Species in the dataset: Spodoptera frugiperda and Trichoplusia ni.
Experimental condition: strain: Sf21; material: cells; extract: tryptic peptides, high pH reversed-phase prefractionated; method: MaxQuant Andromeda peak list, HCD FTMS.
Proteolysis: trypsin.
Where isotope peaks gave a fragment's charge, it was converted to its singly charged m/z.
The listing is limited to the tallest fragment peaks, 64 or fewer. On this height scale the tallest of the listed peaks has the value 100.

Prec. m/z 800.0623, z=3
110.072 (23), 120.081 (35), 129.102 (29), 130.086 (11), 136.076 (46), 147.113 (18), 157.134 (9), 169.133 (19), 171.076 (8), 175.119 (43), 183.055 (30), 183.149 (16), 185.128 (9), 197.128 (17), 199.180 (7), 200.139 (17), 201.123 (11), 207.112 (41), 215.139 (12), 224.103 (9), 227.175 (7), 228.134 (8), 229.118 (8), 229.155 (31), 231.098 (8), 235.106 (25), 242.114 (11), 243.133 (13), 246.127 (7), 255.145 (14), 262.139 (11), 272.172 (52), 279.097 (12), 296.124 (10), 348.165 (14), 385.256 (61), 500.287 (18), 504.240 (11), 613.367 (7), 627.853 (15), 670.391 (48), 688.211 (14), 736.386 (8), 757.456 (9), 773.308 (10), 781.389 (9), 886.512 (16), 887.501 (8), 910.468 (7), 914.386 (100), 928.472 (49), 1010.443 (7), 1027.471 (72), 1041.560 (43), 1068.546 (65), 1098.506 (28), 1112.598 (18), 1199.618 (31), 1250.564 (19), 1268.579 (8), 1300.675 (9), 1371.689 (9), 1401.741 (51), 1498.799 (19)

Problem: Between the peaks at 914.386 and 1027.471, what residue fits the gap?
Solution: The match is leucine or isoleucine (L/I): gap 113.085, residue mass 113.084.

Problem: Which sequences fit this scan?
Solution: M[Oxidation]HEC[Carbamidomethyl]NLLLATSALEEGIDLPR
Confidence in the match: 0.99
Could also be: none

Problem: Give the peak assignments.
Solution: 914.386 (b7), 1027.471 (b8), 385.256 (y3), 272.172 (y2), 928.472 (y8), 670.391 (y6), 175.119 (y1), 1041.560 (y9), 1199.618 (y11), 1098.506 (b9), 110.072 (immonium H), 500.287 (y4), 1112.598 (y10), 200.139 (int(NL-CO)), 688.211 (b5), 255.145 (y2-NH3), 243.133 (int(LE)), 215.139 (int(LE-CO)), 201.123 (int(ID-CO)), 185.128 (int(LA)), 1300.675 (y12), 157.134 (int(LA-CO)), 228.134 (int(NL)), 229.118 (int(ID)), 1268.579 (b11-H2O), 1010.443 (b8-NH3), 227.175 (int(LL)), 613.367 (y5), 910.468 (y8-H2O), 199.180 (int(LL-CO))

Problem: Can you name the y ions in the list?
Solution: y1, y2, y3, y4, y5, y6, y8, y9, y10, y11 and y12.

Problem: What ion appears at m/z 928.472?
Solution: m/z 928.472: y8, the last 8 residues (EEGIDLPR), charge 1+.